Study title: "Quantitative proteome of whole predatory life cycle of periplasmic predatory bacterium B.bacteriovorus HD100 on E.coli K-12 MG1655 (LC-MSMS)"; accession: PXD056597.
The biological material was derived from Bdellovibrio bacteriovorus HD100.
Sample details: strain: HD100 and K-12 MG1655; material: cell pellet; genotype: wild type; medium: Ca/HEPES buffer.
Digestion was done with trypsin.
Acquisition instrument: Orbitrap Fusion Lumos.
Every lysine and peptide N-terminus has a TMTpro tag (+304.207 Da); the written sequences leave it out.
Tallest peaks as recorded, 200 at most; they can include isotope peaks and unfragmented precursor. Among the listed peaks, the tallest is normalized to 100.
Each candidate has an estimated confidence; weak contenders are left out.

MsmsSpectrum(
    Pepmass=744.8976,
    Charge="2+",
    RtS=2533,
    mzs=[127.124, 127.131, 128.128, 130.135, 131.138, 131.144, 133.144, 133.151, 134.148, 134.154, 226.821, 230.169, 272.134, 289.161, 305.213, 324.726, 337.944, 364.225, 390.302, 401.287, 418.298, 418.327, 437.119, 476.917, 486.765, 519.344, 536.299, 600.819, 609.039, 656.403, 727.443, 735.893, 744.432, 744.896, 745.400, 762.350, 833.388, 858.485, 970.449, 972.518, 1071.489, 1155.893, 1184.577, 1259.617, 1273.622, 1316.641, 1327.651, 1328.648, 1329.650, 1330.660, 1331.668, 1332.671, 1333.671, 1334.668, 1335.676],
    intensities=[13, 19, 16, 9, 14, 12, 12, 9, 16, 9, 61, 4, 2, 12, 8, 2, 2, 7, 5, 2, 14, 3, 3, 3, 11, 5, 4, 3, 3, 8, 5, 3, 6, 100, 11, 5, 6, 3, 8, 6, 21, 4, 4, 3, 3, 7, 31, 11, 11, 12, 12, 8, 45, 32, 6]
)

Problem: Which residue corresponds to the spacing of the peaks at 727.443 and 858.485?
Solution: They sit 131.042 apart, and that matches methionine (M) (residue mass 131.040).

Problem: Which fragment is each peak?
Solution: 289.16: y2, 762.35: y6, 833.39: y7, 970.45: y8, 1071.49: y9, 418.30: b1, 519.34: b2, 656.40: b3, 727.44: b4, 858.49: b5, 972.52: b6, 486.77: b6 2+, 536.30: b7 2+, 600.82: b8 2+, 272.13: y2-NH3, 390.30: a1, 735.89: parent-H2O 2+, 744.90: parent 2+, 305.21: tag ion, 127.12: reporter ion, 127.13: reporter ion, 128.13: reporter ion, 130.14: reporter ion, 131.14: reporter ion, 131.14: reporter ion, 133.14: reporter ion, 133.15: reporter ion, 134.15: reporter ion, 134.15: reporter ion, 745.40: parent 2+ isotope

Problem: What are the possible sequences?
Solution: ITHAMNVENR, probability 99%

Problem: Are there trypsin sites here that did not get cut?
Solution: No missed cleavages.

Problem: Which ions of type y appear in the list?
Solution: y2, y6, y7, y8 and y9.